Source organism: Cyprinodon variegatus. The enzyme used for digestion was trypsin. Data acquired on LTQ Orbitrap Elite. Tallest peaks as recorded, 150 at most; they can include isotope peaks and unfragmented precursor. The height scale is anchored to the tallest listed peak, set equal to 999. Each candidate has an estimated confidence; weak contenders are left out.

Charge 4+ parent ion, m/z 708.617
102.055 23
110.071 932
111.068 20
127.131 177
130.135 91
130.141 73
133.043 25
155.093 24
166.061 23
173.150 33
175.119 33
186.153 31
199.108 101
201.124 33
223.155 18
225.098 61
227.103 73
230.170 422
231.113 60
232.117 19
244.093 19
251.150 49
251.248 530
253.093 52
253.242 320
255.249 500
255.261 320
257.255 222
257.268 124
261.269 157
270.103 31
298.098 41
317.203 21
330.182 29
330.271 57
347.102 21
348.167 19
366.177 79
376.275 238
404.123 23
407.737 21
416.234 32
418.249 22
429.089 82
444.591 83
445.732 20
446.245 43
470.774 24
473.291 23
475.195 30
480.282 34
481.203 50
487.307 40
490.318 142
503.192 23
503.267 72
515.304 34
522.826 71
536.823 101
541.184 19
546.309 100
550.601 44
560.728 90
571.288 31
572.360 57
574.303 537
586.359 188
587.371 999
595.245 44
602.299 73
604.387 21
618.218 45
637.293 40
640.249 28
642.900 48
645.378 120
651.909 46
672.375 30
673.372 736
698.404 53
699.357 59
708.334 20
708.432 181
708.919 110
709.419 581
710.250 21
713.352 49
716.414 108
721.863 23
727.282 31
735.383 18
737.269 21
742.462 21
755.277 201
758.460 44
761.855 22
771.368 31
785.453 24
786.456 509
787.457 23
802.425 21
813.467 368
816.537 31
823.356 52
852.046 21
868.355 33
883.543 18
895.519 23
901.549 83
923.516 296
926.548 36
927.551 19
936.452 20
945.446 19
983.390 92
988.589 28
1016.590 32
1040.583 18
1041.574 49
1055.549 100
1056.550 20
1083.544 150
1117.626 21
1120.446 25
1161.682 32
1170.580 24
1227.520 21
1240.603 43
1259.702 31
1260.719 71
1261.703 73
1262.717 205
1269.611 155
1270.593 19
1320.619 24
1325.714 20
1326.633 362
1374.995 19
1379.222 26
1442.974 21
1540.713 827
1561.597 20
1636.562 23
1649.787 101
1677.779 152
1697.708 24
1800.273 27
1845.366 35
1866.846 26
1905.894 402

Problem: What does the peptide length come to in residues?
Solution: 22 residues.

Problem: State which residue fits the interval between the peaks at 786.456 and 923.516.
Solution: The gap is 137.060, which matches histidine (H), residue mass 137.059.

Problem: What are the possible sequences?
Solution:
* [TMT6plex]-SEGAVIHC[Carbamidomethyl]GEGVDHLDLPEPNK[TMT6plex], 0.99

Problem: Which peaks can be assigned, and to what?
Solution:
102.055: immonium E
110.071: immonium H
127.131: reporter
130.135: reporter
130.141: reporter
133.043: immonium C(cam)
199.108: internal PE-CO
223.155: internal IH-CO
225.098: internal DH-CO
227.103: internal PE
230.170: intact tag
244.093: internal GEG
251.150: internal IH
253.093: internal DH
270.103: internal HC[Carbamidomethyl]-CO
298.098: internal HC[Carbamidomethyl]
317.203: b_1
347.102: internal C[Carbamidomethyl]GE
366.177: internal DHL
376.275: y_1
404.123: internal C[Carbamidomethyl]GEG
418.249: a_2
446.245: b_2
473.291: y_2-NH3
481.203: internal DHLD
490.318: y_2
503.267: b_3
546.309: a_4
574.303: b_4
587.371: y_3
645.378: a_5
673.372: b_5
698.404: y_4-H2O
713.352: b_12++
716.414: y_4
758.460: a_6
761.855: b_13-H2O++
786.456: b_6
787.457: b_6 iso1
813.467: y_5
895.519: a_7
923.516: b_7
926.548: y_6
927.551: y_6 iso1
1041.574: y_7
1055.549: a_8
1056.550: a_8 iso1
1083.544: b_8
1269.611: b_10
1326.633: b_11
1540.713: b_13
1649.787: a_14
1677.779: b_14
1905.894: b_16